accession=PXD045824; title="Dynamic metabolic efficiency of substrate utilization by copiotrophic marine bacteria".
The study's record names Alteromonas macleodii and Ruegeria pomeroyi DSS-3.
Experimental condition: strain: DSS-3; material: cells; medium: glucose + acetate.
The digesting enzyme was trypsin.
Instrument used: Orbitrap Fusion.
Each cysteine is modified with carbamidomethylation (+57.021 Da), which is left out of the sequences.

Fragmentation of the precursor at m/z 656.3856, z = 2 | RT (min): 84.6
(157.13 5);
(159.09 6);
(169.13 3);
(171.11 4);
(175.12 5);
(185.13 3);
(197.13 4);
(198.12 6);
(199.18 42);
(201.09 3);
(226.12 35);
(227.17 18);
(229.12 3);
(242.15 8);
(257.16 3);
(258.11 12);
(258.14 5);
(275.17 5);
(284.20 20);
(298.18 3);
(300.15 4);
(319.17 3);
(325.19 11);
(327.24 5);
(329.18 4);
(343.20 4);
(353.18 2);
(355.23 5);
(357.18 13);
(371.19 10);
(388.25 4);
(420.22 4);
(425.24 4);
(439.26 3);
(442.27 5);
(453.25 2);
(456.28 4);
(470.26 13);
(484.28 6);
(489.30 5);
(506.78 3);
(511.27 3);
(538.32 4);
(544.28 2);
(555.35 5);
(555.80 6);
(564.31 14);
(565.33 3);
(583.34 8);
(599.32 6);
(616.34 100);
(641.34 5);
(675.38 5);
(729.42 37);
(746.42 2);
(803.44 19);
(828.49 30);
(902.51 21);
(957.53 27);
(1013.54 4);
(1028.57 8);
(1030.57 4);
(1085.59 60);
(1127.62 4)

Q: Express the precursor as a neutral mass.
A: 1310.757 Da. Working: subtract the proton mass 1.00728 from the m/z, then multiply by 2.

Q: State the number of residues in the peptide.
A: It contains 13 residues.

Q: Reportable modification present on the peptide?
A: No, none to report.

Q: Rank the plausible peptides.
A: LLGAEVIPVTSGR (confidence 0.99)

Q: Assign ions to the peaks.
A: 175.12 -> y_1, 319.17 -> y_3, 420.22 -> y_4, 616.34 -> y_6, 729.42 -> y_7, 828.49 -> y_8, 957.53 -> y_9, 1028.57 -> y_10, 1085.59 -> y_11, 227.17 -> b_2, 284.20 -> b_3, 355.23 -> b_4, 484.28 -> b_5, 583.34 -> b_6, 599.32 -> y_6-NH3, 470.26 -> y_9-H2O++, 199.18 -> a_2, 327.24 -> a_4, 456.28 -> a_5, 555.35 -> a_6, 169.13 -> int PV-CO, 171.11 -> int LG, 197.13 -> int PV, 201.09 -> int AE, 229.12 -> int EV, 242.15 -> int LGA, 258.11 -> int GAE, 298.18 -> int PVT, 300.15 -> int AEV, 357.18 -> int GAEV, 371.19 -> int LGAE, 439.26 -> int EVIP